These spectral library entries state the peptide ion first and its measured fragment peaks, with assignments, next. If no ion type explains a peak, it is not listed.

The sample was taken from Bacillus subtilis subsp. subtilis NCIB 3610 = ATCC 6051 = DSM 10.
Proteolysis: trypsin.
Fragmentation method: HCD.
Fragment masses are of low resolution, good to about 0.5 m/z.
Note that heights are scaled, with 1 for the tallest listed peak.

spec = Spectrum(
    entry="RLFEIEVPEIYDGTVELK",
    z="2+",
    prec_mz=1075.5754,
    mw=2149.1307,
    msms=[
    (242.11, 0.33, "a2 or y2-H2O"),
    (260.17, 1.00, "y2"),
    (270.09, 0.15, "b2"),
    (389.15, 0.50, "y3 or a3"),
    (488.23, 0.25, "y4"),
    (546.18, 0.22, "b4"),
    (646.30, 0.67, "y6"),
    (647.34, 0.37, "y6 13C"),
    (659.22, 0.26, "b5"),
    (761.32, 0.24, "y7"),
    (788.28, 0.54, "b6"),
    (887.37, 0.94, "b7"),
    (924.38, 0.17, "y8")
]
)
Est. probability: 0.99

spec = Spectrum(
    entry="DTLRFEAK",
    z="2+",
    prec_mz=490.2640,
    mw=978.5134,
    msms=[
    (201.09, 0.07, "y2-NH3"),
    (217.07, 0.13, "b2"),
    (218.16, 0.70, "y2"),
    (329.16, 0.05, "y3-H2O"),
    (433.07, 0.44, "y7^2+"),
    (481.51, 0.26, "p-H2O^2+"),
    (486.19, 0.19, "b4"),
    (494.16, 0.07, "y4"),
    (633.23, 0.18, "b5"),
    (634.24, 0.05, "b5 13C"),
    (650.23, 0.09, "y5"),
    (734.30, 0.29, "a6"),
    (745.24, 0.09, "b6-NH3"),
    (746.26, 0.14, "y6-NH3"),
    (747.33, 0.05, "y6-NH3 13C"),
    (762.30, 1.00, "b6"),
    (763.34, 0.41, "y6"),
    (764.37, 0.05, "y6 13C"),
    (805.39, 0.18, "a7"),
    (833.33, 0.44, "b7"),
    (834.45, 0.14, "b7 13C")
]
)
Est. probability: 0.99

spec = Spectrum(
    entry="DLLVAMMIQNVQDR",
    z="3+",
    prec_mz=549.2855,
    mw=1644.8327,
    msms=[
    (201.17, 1.00, "a2"),
    (229.09, 0.59, "b2"),
    (290.14, 0.11, "y2"),
    (342.21, 0.34, "b3"),
    (380.29, 0.07, "y6^2+"),
    (401.14, 0.07, "y3-NH3"),
    (418.16, 0.39, "y3"),
    (419.20, 0.07, "y3 13C"),
    (441.14, 0.11, "b4"),
    (512.20, 0.15, "b5"),
    (517.17, 0.27, "y4"),
    (518.19, 0.08, "y4 13C"),
    (567.56, 0.07, "y9^2+"),
    (614.21, 0.07, "y5-NH3"),
    (631.20, 0.54, "y5"),
    (643.25, 0.17, "b6"),
    (741.31, 0.11, "y6-H2O"),
    (742.27, 0.20, "y6-NH3"),
    (759.31, 0.63, "y6"),
    (760.36, 0.13, "y6 13C"),
    (774.22, 0.09, "b7"),
    (872.32, 0.30, "y7"),
    (873.38, 0.08, "y7 13C"),
    (1003.36, 0.15, "y8"),
    (1134.47, 0.07, "y9")
]
)
Est. probability: 0.99

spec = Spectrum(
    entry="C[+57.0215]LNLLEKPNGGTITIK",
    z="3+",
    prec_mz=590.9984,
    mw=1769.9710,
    msms=[
    (243.17, 0.08, "y2-NH3"),
    (246.14, 1.00, "a2"),
    (260.20, 0.08, "y2"),
    (274.16, 0.23, "b2"),
    (361.32, 0.11, "y3"),
    (371.13, 0.08, "b3-NH3"),
    (388.14, 0.20, "b3"),
    (450.94, 0.12, "y9^2+"),
    (501.15, 0.06, "b4"),
    (514.90, 0.17, "y10^2+"),
    (579.68, 0.15, "y11^2+"),
    (585.33, 0.10, "p-H2O^3+"),
    (636.07, 0.22, "y12^2+"),
    (692.59, 0.17, "y13^2+"),
    (749.61, 0.39, "y14^2+"),
    (805.98, 0.09, "y15^2+"),
    (900.49, 0.50, "y9"),
    (901.61, 0.14, "y9 13C")
]
)
Est. probability: 0.99

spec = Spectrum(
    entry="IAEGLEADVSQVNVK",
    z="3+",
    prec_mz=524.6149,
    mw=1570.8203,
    msms=[
    (314.20, 0.18, "b3"),
    (360.20, 0.33, "y3"),
    (371.13, 0.25, "b4"),
    (459.36, 0.48, "y4"),
    (480.22, 0.33, "y9^2+"),
    (484.18, 0.20, "b5"),
    (587.20, 0.31, "y5"),
    (674.25, 1.00, "y6"),
    (675.43, 0.29, "y6 13C"),
    (773.33, 0.17, "y7"),
    (799.28, 0.26, "b8")
]
)
Est. probability: 0.99